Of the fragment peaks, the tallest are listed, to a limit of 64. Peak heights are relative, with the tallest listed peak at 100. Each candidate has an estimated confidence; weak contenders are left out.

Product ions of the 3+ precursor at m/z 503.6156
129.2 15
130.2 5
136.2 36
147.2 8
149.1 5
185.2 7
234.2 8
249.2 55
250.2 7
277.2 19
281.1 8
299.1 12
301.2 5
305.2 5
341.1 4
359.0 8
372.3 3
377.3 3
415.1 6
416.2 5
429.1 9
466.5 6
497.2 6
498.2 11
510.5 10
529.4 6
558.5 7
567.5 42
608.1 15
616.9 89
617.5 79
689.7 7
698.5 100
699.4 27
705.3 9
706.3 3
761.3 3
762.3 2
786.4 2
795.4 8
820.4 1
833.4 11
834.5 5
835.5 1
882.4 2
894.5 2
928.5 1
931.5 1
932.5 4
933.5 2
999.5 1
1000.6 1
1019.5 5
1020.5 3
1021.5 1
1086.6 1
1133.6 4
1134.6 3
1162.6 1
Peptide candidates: {"LYVNSVKETGLASK": "99%"}
PTMs: none
Elemental formula: C67H113N17O22
Calculated mass: 1507.8246 Da
Precursor error: +0.2 ppm
Bonds covered: 10 of 13
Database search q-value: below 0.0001
Protein: Rho guanine nucleotide exchange factor TIAM1 (Tiam1, Q60610)
Location: 873-886
Observed mass: 1507.825 Da
Stretches of unproven order: E8-L11
Matched peaks: y1 = 147.2, y2 = 234.2, y3 = 305.2, y7 = 705.3, y8 = 833.4, y9 = 932.5, y10 = 1019.5, y10++ = 510.5, y11 = 1133.6, y11++ = 567.5, y12++ = 616.9, y13++ = 698.5, b2 = 277.2, y1-H2O = 129.2, y12-H2O++ = 608.1, a2 = 249.2, Y immonium = 136.2, y7 M+1 = 706.3, y8 M+1 = 834.5, y10 M+1 = 1020.5, y11 M+1 = 1134.6

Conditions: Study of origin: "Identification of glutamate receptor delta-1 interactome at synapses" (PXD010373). The biological material was derived from Mus musculus. Experimental condition: strain: Swiss; material: brain synaptic membrane fraction; time: postnatal day 15; extract: immunoprecipitation, on-bead tryptic digest. The proteins were cleaved with trypsin. Acquisition details: instrument Orbitrap Fusion Lumos, fragmentation HCD. Fragment m/z values are accurate only to about 0.5.